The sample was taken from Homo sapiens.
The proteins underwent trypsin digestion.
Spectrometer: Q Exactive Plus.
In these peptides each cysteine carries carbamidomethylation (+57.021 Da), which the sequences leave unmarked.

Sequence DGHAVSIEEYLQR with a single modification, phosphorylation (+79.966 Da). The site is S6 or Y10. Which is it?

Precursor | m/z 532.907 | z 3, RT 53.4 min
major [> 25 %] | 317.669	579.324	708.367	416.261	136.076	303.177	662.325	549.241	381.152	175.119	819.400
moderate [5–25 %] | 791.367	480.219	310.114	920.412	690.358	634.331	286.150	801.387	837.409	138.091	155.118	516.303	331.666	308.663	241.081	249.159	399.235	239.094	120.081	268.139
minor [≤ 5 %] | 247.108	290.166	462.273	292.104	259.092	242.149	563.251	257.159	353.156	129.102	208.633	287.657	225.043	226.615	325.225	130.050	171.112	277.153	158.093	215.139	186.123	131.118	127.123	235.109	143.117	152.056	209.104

Result: site S6, DGHAVS[Phospho]IEEYLQR. y_4 at 579.324, y_5 at 708.367 and y_6 at 837.409: consistent with S6, not with Y10.

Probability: 99%
Ion assignments: y_4 (579.324) | y_5 (708.367) | y_3 (416.261) | immonium Y (136.076) | y_2 (303.177) | b_7-H3PO4 (662.325) | b_6-H3PO4 (549.241) | b_4 (381.152) | y_1 (175.119) | y_6-H2O (819.400) | b_8-H3PO4 (791.367) | b_5 (480.219) | b_3 (310.114) | b_9-H3PO4 (920.412) | y_5-H2O (690.358) | y_2-NH3 (286.150) | y_6 (837.409) | b_7-H3PO4(2+) (331.666) | internal EE-H2O (241.081) | internal YL-CO (249.159) | y_3-NH3 (399.235) | y_4(2+) (290.166) | b_3-H2O (292.104) | internal EE (259.092) | internal LQ (242.149) | a_4 (353.156) | y_3(2+) (208.633) | internal AV (171.112) | internal YL (277.153) | y_1-NH3 (158.093) | internal AV-CO (143.117) | internal HA (209.104)